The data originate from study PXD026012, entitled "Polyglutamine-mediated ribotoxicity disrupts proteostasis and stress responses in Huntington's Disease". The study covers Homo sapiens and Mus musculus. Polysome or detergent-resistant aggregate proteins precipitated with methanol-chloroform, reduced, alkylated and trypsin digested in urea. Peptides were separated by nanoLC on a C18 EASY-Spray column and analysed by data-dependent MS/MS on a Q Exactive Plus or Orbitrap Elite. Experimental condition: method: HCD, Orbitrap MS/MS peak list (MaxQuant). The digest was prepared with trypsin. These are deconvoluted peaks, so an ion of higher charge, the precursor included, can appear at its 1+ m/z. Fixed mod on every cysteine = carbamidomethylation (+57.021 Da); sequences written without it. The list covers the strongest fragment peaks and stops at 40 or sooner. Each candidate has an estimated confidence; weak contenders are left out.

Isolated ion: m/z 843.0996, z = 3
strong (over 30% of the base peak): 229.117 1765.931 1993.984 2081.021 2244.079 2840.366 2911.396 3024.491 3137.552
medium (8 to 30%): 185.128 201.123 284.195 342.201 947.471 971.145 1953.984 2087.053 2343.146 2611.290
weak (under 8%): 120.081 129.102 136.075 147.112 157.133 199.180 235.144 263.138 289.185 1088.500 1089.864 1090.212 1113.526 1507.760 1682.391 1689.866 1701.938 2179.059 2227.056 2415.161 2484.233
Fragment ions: no ion series assigned
Likeliest peptide: unassigned